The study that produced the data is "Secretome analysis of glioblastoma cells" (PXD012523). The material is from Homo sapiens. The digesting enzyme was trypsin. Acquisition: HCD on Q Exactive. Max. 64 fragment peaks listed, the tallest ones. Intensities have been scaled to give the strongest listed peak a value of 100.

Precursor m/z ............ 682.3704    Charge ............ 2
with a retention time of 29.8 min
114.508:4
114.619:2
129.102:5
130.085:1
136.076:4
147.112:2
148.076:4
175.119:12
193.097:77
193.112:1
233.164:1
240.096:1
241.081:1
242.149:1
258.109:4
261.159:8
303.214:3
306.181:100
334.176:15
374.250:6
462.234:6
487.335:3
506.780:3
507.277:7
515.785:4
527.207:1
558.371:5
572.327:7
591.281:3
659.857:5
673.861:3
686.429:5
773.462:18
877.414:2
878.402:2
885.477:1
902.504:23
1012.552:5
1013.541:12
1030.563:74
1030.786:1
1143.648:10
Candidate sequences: {"[Carbamidomethyl]-YIQESQALAKR": 0.70}
Measured neutral mass: 1362.726 Da
Interpreted peaks: 175.119 -> y1, 303.214 -> y2, 374.250 -> y3, 487.335 -> y4, 558.371 -> y5, 686.429 -> y6, 773.462 -> y7, 902.504 -> y8, 1030.563 -> y9, 515.785 -> y9²⁺, 1143.648 -> y10, 572.327 -> y10²⁺, 334.176 -> b2, 462.234 -> b3, 591.281 -> b4, 885.477 -> y8-NH3, 1012.552 -> y9-H2O, 1013.541 -> y9-NH3, 506.780 -> y9-H2O²⁺, 193.097 -> a1, 306.181 -> a2, 673.861 -> parent-NH3²⁺, 240.096 -> int. QE-H2O, 242.149 -> int. IQ, 258.109 -> int. QE, 136.076 -> Y immonium